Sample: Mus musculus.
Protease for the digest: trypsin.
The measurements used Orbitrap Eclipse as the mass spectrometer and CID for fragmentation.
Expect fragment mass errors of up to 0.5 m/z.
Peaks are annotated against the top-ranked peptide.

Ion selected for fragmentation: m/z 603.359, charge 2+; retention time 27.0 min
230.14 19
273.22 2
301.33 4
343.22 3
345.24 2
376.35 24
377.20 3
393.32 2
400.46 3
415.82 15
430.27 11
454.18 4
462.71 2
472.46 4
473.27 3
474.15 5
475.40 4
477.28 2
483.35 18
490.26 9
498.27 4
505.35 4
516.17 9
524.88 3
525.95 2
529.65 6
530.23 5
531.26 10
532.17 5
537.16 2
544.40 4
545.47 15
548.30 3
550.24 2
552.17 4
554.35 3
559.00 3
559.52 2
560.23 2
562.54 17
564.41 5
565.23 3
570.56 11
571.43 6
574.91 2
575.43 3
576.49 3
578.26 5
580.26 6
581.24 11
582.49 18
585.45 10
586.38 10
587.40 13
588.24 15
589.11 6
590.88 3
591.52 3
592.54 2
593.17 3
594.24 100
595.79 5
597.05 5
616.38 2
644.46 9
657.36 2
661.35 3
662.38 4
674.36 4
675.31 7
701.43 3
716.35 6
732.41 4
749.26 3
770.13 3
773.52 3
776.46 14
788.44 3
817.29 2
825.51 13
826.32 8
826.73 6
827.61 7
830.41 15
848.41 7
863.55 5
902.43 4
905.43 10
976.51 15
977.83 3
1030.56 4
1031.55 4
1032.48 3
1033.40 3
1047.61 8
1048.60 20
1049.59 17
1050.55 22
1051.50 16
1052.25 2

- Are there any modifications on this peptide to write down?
  Yes, it has a TMT 6/10/11-plex tag on the N-terminus and a TMT 6/10/11-plex tag on K7.

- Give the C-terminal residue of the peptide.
  Lysine, K.

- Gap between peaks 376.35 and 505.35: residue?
  The peaks are 129.00 apart, matching glutamate (E) with residue mass 129.04.

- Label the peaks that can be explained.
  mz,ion
376.35,y1+
505.35,y2+
776.46,y5+
905.43,y6+
430.27,b2+
531.26,b3+
644.46,b4+
701.43,b5+
830.41,b6+
657.36,y4-H2O+
273.22,a1+
594.24,precursor-H2O++
377.20,y1+ iso1
532.17,b3+ iso1

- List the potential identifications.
  (tmt)-AETIGEK(tmt), 0.98

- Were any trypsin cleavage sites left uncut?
  None.